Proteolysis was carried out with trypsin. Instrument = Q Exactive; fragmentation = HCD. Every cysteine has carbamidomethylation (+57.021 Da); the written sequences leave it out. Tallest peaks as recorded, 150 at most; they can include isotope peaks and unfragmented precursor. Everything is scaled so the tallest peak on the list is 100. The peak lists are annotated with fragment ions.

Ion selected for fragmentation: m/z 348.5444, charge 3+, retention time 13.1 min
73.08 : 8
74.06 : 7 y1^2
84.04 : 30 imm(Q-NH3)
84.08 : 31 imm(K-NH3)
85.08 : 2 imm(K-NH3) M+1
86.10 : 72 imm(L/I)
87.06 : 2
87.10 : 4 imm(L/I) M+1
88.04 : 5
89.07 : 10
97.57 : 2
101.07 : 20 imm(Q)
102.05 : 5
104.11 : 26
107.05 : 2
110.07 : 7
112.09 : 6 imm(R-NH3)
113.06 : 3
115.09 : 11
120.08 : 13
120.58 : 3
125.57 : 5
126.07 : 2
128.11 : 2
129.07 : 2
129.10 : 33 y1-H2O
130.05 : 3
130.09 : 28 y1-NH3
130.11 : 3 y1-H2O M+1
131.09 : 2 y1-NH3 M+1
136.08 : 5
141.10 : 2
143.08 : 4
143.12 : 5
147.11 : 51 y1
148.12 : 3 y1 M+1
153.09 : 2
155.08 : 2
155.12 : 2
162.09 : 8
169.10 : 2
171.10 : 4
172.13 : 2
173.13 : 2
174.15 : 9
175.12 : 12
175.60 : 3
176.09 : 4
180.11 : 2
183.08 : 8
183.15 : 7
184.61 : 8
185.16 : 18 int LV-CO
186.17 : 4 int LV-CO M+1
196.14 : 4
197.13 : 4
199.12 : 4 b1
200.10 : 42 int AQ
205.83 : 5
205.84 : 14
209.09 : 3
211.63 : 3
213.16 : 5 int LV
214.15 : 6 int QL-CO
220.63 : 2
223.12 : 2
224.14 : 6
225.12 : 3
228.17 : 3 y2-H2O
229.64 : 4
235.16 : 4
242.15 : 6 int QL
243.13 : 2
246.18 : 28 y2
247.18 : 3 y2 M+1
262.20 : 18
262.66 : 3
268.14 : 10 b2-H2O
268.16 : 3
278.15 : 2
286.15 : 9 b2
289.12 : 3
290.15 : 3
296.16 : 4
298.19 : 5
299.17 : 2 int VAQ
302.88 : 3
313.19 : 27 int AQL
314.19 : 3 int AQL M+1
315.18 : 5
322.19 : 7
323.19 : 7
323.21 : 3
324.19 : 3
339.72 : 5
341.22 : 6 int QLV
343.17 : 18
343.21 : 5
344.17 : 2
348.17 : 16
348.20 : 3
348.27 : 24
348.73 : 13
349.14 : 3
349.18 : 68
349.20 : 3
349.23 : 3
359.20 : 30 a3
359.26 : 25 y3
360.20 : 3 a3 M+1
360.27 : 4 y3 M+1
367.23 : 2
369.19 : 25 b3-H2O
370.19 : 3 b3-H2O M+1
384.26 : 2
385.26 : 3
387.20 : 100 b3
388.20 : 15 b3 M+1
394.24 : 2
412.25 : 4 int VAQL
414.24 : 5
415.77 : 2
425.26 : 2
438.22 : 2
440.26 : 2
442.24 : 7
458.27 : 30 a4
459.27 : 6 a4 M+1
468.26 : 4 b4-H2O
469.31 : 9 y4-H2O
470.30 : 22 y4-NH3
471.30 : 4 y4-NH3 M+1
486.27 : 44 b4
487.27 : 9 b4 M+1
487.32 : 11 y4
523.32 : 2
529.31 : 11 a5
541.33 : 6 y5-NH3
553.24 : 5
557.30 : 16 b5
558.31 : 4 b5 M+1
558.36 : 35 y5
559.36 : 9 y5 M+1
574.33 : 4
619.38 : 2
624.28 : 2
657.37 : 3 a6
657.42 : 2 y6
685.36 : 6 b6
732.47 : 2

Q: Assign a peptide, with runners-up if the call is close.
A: (ac)-RSTVAQLVK
Assignment confidence: 90%

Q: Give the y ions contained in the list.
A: y1, y2, y3, y4, y5 and y6.

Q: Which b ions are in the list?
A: b1, b2, b3, b4, b5 and b6.

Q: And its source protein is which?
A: ATP synthase F(1) complex subunit alpha, mitochondrial (Atp5f1a, Q03265), residues 253 to 261.

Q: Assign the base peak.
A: You are looking at b3 at m/z 387.20, which corresponds to the first 3 residues (RST), charge 1+.